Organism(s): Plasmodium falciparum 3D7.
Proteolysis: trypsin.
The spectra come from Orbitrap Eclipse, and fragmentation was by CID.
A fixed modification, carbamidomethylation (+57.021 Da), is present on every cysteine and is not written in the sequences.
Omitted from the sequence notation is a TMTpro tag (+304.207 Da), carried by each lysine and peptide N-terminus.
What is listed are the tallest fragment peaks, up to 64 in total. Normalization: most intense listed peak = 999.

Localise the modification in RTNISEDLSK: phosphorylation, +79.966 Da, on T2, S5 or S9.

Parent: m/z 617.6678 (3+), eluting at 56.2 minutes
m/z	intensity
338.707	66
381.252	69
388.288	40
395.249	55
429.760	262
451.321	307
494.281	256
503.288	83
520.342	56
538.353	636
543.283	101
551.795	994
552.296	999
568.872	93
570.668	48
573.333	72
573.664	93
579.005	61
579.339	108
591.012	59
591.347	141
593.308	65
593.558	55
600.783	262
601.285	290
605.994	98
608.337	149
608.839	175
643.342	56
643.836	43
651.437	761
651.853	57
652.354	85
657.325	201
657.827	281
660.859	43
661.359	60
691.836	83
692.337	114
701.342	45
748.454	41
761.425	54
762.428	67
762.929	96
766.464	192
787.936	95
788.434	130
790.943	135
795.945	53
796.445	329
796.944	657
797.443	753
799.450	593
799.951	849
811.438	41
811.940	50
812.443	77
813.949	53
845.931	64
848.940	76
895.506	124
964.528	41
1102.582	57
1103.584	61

Supporting ion data: b_3(2+) at 338.707 and b_4(2+) at 395.249. Fit: S5, not T2. Looking at y_2 at 538.353, b_7(2+) at 600.783 and y_3 at 651.437, the match is with S5, not with S9. The modification sits at S5, so the peptide is RTNIS[Phospho]EDLSK.

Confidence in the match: very strong
Fragment annotation:
- 338.707: b_3(2+)
- 395.249: b_4(2+)
- 429.760: b_5-H3PO4(2+)
- 451.321: y_1
- 494.281: b_6-H3PO4(2+)
- 520.342: y_2-H2O
- 538.353: y_2
- 551.795: b_7-H3PO4(2+)
- 552.296: b_7-H3PO4(2+) iso1
- 600.783: b_7(2+)
- 601.285: b_7(2+) iso1
- 608.337: b_8-H3PO4(2+)
- 608.839: b_8-H3PO4(2+) iso1
- 651.437: y_3
- 651.853: b_9-H3PO4(2+)
- 652.354: b_9-H3PO4(2+) iso1
- 657.325: b_8(2+)
- 657.827: b_8(2+) iso1
- 691.836: b_9-H2O(2+)
- 692.337: b_9-H2O(2+) iso1
- 748.454: y_4-H2O
- 766.464: y_4
- 895.506: y_5
- 964.528: y_6-H3PO4
- 1102.582: b_7-H3PO4
- 1103.584: b_7-H3PO4 iso1